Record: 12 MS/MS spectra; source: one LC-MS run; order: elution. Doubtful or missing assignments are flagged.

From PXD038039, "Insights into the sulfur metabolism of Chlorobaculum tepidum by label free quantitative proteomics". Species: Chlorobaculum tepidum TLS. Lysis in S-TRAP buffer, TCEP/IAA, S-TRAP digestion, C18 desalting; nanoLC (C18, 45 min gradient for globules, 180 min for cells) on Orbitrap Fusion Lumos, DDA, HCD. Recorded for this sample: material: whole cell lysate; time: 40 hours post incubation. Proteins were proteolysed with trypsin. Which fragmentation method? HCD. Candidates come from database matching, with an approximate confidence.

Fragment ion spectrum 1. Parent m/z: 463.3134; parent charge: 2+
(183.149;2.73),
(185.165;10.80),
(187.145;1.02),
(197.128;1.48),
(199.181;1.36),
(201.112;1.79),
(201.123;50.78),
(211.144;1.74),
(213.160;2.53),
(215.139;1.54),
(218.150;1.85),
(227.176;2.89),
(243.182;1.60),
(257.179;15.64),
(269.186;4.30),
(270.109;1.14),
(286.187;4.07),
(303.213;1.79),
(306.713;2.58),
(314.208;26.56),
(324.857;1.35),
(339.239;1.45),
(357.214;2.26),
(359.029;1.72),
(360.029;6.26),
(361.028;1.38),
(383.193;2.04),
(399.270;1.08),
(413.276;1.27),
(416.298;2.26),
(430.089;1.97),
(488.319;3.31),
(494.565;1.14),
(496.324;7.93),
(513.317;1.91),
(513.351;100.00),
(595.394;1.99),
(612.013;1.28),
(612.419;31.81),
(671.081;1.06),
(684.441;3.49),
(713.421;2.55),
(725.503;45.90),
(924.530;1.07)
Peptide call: SLLVPIKR - 0.99
Peak annotations:
183.149: internal PI-CO
185.165: internal LV-CO
197.128: internal VP
199.181: internal LL-CO
201.123: b2
211.144: internal PI
213.160: internal LV
227.176: internal LL
257.179: y4++
286.187: y2-NH3
303.213: y2
306.713: y5++
314.208: b3
339.239: internal PIK
399.270: y3-NH3
413.276: b4
416.298: y3
496.324: y4-NH3
513.351: y4
595.394: y5-NH3
612.419: y5
725.503: y6

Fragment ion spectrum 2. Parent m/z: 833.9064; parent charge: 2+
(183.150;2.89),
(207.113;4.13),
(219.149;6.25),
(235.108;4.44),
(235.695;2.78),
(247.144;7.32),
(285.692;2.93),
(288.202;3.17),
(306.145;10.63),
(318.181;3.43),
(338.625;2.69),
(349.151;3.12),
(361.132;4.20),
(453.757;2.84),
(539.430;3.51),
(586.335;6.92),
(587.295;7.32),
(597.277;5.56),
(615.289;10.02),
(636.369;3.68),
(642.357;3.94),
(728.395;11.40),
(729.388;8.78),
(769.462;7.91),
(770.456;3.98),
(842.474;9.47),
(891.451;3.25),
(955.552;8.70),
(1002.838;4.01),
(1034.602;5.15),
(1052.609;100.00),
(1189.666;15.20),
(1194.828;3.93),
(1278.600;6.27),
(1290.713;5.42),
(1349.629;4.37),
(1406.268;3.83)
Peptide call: VFAAGSENYPEDIVR - 0.90
Peak annotations:
219.149: a2
247.144: b2
318.181: b3
728.395: y6
891.451: y7
1278.600: y11
1349.629: y12

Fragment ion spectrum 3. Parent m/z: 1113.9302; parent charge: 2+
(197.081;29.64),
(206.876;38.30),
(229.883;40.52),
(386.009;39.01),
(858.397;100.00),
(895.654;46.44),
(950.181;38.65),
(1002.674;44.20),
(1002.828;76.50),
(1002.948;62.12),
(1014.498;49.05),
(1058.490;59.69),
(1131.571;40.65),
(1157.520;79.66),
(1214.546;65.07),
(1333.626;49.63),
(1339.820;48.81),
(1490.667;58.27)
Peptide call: TEDLRENPMAGFEEDDDDE - 0.60
Peak annotations:
858.397: b7
1157.520: b10
1214.546: b11
1490.667: b13

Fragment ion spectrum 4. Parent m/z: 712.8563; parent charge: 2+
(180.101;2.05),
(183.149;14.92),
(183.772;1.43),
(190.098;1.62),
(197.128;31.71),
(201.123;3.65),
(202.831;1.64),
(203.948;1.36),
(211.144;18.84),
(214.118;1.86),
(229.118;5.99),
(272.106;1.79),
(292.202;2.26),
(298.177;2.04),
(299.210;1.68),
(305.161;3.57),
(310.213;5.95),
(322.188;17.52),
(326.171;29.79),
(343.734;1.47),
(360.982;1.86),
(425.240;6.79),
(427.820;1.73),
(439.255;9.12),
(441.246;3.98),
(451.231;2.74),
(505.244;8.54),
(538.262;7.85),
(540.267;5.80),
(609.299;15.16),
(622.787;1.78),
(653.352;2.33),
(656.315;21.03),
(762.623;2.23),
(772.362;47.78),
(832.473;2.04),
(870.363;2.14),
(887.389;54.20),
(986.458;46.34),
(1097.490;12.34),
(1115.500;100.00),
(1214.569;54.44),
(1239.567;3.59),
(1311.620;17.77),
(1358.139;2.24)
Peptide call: IPVEVDYASEFR - 0.99
Peak annotations:
183.149: a2
197.128: internal PV
201.123: internal VE-CO
211.144: b2
229.118: internal VE
292.202: b3-H2O
305.161: y2-NH3
310.213: b3
322.188: y2
326.171: internal PVE
425.240: internal PVEV
439.255: b4
451.231: y3
538.262: y4
540.267: internal PVEVD
609.299: y5
653.352: b6
656.315: y11++
772.362: y6
870.363: y7-NH3
887.389: y7
986.458: y8
1097.490: y9-H2O
1115.500: y9
1214.569: y10
1311.620: y11

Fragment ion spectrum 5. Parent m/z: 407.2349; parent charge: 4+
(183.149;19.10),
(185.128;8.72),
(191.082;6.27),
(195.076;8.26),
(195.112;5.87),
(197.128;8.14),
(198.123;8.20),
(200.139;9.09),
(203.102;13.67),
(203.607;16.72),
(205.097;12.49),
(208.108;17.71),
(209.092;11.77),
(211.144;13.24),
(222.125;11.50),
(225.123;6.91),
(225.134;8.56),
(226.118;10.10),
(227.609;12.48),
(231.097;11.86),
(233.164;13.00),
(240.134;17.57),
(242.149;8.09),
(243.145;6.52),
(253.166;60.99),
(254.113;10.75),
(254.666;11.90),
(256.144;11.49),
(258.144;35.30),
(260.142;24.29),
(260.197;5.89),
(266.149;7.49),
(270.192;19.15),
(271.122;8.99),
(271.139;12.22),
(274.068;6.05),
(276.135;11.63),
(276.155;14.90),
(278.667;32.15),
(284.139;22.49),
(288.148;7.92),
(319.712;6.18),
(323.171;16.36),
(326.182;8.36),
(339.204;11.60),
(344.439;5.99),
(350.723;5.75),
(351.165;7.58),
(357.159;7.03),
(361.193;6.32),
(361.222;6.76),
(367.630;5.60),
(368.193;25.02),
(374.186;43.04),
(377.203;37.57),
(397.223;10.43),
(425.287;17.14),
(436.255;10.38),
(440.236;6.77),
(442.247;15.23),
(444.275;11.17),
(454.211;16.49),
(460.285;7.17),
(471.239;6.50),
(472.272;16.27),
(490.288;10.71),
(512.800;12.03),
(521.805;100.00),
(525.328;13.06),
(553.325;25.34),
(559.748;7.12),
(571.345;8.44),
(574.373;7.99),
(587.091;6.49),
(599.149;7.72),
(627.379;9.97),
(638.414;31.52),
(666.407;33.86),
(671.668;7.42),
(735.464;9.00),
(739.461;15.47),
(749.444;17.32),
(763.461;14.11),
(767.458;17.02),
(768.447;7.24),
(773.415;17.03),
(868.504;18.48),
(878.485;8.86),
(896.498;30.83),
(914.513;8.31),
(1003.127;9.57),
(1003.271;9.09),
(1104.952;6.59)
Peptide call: MKNPLLRPWLTEK - 0.99
Peak annotations:
227.609: b4-NH3++
258.144: y2-H2O
260.142: b2
276.155: y2
357.159: b3-NH3
374.186: b3
377.203: y3
397.223: internal PWL
454.211: b4-NH3
471.239: b4
472.272: y4-H2O
490.288: y4
512.800: y8-H2O++
521.805: y8++
553.325: internal LRPW
763.461: internal PLLRPW
773.415: y6

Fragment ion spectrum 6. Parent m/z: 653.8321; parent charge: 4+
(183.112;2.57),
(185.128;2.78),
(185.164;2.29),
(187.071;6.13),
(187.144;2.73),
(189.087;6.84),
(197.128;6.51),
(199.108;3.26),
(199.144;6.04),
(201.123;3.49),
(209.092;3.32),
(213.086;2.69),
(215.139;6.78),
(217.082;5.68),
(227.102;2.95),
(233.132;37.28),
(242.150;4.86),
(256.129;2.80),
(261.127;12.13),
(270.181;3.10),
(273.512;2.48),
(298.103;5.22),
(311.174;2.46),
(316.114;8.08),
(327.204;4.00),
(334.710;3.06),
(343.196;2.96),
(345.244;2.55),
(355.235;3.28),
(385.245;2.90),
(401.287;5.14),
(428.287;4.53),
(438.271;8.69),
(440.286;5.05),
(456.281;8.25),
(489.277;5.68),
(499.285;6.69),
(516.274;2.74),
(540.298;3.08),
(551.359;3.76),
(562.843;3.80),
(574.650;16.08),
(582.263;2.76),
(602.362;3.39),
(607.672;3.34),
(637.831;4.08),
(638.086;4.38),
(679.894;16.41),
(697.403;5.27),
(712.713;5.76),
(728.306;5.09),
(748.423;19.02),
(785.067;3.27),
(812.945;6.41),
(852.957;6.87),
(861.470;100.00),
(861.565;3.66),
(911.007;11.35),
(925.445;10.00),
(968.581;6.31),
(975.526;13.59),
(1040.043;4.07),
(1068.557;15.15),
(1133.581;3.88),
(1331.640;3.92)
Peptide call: M[Oxidation]LSEGEEVPEHFSRPEVLEILR - 0.99
Peak annotations:
183.112: internal LS-H2O
187.071: internal EG
189.087: internal SE-CO
197.128: b2-CH4SO
199.108: internal PE-CO
201.123: internal LS
209.092: internal PE-H2O
217.082: internal SE
227.102: internal PE
233.132: a2
261.127: b2
298.103: internal EGE-H2O
316.114: internal EGE
401.287: y3
499.285: y12+++
562.843: y9++
574.650: y14+++
607.672: y15+++
637.831: p-CH4SO++++
638.086: p-CH4SO++++ M+1
679.894: y11++
712.713: y18+++
728.306: b7-CH4SO
748.423: y12++
812.945: y13++
852.957: y14-NH3++
861.470: y14++
911.007: y15++
968.581: y8
975.526: y16++
1040.043: y17++
1068.557: y18++

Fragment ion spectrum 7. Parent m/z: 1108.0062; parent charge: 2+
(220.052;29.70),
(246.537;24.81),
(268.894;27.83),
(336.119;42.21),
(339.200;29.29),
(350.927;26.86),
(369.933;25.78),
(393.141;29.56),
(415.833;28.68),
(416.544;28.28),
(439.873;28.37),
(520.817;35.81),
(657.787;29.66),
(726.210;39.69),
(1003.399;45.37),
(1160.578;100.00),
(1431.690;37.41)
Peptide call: DGYIDGYGVDPQLVEGMAGMK - 0.60
Peak annotations:
336.119: b3
339.200: internal PQL
393.141: internal DGYG
1160.578: y11
1431.690: y14

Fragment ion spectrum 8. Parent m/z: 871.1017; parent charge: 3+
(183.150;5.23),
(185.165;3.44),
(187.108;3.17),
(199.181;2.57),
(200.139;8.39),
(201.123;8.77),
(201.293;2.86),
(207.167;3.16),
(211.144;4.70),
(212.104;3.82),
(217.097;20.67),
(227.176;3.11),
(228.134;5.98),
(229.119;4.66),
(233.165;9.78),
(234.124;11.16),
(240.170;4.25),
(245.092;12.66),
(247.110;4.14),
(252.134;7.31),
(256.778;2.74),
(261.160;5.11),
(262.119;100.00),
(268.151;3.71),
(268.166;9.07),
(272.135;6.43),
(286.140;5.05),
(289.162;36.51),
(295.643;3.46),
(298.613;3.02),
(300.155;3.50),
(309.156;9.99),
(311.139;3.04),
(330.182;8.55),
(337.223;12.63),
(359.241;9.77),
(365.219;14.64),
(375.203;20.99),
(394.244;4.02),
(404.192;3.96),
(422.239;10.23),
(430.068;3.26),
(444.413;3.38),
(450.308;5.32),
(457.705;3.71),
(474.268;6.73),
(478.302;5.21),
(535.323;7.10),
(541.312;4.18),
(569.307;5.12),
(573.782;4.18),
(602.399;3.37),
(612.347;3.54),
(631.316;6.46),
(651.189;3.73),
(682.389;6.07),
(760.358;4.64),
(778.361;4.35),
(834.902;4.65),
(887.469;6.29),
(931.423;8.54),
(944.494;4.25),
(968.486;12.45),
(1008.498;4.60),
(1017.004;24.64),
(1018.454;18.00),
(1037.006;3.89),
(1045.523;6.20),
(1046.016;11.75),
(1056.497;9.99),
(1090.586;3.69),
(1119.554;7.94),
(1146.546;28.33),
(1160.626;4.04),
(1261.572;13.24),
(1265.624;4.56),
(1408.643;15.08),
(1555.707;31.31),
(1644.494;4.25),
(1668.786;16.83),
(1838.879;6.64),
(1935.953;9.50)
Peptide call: FNLFGPPGIIFFDKSGNEQVDNR - 0.99
Peak annotations:
199.181: internal II-CO
200.139: internal NL-CO
227.176: internal II
228.134: internal NL
233.165: internal LF-CO
234.124: a2
245.092: b2-NH3
252.134: y4++
261.160: internal LF
262.119: b2
268.166: internal PGI
272.135: y2-NH3
289.162: y2
309.156: internal GPPG
365.219: internal PPGI
375.203: b3
404.192: y3
457.705: y8-NH3++
478.302: internal PPGII
573.782: y10++
631.316: y5
760.358: y6
778.361: y13++
834.902: y14++
931.423: y8
968.486: y17++
1008.498: y18-NH3++
1017.004: y18++
1018.454: y9
1037.006: y19-NH3++
1045.523: y19++
1046.016: b19-H2O++
1146.546: y10
1261.572: y11
1408.643: y12
1555.707: y13
1668.786: y14
1838.879: y16
1935.953: y17

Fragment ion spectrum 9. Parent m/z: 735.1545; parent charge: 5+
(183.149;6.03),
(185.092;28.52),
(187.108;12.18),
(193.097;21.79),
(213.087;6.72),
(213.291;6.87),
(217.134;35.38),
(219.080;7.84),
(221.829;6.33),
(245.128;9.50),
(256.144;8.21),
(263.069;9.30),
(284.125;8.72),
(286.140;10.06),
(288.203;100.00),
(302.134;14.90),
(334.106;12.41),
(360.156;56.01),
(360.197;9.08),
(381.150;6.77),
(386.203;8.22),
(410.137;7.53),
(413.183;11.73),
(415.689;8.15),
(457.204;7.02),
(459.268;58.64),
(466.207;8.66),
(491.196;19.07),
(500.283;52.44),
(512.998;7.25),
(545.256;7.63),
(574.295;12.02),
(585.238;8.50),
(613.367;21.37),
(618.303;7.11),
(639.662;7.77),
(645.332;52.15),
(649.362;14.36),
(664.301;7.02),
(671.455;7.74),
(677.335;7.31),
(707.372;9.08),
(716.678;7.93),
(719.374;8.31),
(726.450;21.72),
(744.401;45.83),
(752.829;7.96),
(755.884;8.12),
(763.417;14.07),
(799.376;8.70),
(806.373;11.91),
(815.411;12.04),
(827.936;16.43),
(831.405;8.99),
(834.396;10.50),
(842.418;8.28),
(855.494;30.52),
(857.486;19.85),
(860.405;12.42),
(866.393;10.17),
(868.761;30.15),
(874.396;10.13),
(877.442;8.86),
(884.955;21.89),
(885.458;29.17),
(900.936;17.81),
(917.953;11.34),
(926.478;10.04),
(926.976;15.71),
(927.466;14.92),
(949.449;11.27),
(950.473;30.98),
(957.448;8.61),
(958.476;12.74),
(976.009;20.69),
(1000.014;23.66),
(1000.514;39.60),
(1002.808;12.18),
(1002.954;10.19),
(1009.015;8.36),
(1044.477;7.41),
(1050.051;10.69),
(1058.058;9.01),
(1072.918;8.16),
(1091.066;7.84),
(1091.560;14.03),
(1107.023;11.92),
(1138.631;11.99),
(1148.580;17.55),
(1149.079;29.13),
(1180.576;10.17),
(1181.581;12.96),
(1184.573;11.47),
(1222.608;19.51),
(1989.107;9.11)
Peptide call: GYKEEGTTTTPFDM[Oxidation]VVMNELDRFHLVADVANR - 0.95; else GYKEEGTTTTPFDMVVM[Oxidation]NELDRFHLVADVANR - 0.05
Peak annotations for the first candidate:
193.097: a2
286.140: internal VAD
360.156: internal PFD
360.197: y3
410.137: internal FDM[Oxidation]
459.268: y4
574.295: y5
645.332: y6
649.362: y11++
664.301: b6
744.401: y7
763.417: y13++
827.936: y14++
857.486: y8
866.393: b8
868.761: y22+++
884.955: y15++
885.458: y15++ M+1
950.473: y16++
1000.014: y17++
1000.514: y17++ M+1
1148.580: y20-CH4SO++
1149.079: y20-CH4SO++ M+1
1180.576: y20++

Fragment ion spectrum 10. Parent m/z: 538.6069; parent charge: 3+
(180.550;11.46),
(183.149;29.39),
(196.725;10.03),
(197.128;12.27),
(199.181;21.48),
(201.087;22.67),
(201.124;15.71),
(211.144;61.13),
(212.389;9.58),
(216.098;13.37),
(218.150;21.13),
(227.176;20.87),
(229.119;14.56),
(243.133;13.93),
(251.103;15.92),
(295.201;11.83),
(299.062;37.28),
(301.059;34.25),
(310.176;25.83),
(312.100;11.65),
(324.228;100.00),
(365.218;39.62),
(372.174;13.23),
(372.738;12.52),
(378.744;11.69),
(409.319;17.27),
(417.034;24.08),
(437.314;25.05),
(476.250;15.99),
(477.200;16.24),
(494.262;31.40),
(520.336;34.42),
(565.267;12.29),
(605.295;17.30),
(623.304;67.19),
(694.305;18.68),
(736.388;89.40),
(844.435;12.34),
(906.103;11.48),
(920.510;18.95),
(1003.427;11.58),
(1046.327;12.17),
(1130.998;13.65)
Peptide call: YSSGAVEALIEEFAK - 0.99
Peak annotations:
201.124: y2-NH3
216.098: internal SGA
218.150: y2
251.103: b2
365.218: y3
372.174: internal IEE
476.250: y4-H2O
477.200: internal EEFA
494.262: y4
565.267: b6
605.295: y5-H2O
623.304: y5
694.305: b7
736.388: y6
920.510: y8

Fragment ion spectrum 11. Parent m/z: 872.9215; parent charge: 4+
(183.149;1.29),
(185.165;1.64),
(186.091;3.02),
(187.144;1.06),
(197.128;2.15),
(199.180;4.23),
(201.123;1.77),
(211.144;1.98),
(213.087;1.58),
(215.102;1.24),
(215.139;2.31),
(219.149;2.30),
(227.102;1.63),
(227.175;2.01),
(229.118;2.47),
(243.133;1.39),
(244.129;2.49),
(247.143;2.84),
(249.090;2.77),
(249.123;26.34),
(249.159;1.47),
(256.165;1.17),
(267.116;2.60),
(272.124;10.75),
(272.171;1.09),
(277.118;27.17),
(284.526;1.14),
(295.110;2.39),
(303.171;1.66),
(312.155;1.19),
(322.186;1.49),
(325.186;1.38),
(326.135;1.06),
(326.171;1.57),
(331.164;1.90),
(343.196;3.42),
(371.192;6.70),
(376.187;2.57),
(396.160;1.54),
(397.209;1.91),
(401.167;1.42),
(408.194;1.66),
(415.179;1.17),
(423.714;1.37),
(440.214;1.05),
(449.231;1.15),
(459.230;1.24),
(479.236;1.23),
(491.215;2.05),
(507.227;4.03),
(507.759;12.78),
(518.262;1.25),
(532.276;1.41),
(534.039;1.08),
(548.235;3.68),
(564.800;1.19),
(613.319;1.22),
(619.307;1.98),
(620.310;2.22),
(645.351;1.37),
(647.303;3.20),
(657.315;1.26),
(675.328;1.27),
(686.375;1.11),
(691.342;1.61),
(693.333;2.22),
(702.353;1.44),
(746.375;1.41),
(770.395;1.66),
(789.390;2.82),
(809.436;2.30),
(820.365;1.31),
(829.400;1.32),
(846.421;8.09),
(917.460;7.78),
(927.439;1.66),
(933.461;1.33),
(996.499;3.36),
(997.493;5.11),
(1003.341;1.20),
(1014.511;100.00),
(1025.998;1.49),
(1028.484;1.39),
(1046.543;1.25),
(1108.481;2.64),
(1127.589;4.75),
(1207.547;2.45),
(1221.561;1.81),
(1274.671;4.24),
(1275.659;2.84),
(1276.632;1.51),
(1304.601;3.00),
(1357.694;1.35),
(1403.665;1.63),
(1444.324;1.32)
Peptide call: FEVDGVVFEDGSKLESDLTM[Oxidation]FIPAGSGHSVFR - 0.90
Peak annotations:
183.149: internal IP-CO
187.144: internal LT-CO
197.128: internal LT-H2O
201.123: internal EV-CO
211.144: internal IP
215.102: internal VD
215.139: internal LT
219.149: internal VF-CO
229.118: internal EV
243.133: internal LE
247.143: internal VF
249.090: internal TM[Oxidation]
249.123: a2
256.165: internal GVV
267.116: internal M[Oxidation]F-CO
272.124: internal VDG
277.118: b2
295.110: internal M[Oxidation]F
322.186: y2
371.192: internal VDGV
376.187: b3
396.160: internal TM[Oxidation]F
401.167: internal EVDG
408.194: internal M[Oxidation]FI
423.714: y8++
459.230: y9++
491.215: b4
507.227: internal PAGSGH
507.759: y10++
548.235: b5
619.307: a6
645.351: y5
647.303: b6
702.353: y13-H2O++
746.375: b7
789.390: y7
829.400: y8-NH3
846.421: y8
917.460: y9
996.499: y10-H2O
997.493: y10-NH3
1014.511: y10
1127.589: y11
1274.671: y12
1357.694: y13-CH4SO

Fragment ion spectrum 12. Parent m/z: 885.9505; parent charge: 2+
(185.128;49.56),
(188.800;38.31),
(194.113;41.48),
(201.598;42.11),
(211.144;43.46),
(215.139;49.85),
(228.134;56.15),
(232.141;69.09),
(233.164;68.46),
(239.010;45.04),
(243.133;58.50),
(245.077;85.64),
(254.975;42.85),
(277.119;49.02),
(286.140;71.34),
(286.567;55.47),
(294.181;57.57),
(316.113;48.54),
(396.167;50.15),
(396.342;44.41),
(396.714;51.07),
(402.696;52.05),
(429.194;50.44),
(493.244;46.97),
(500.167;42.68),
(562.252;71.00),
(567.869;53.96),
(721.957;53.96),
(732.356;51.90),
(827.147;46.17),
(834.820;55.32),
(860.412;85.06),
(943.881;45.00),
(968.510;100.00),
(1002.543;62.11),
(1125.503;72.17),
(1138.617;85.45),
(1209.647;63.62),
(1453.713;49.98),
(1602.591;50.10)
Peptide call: FGIDEAGLGEVFELFK - 0.90
Peak annotations:
228.134: internal GLG
286.140: internal GID
294.181: y2
316.113: internal DEA
562.252: b5
860.412: b9
968.510: y8
1138.617: y10
1209.647: y11
1453.713: y13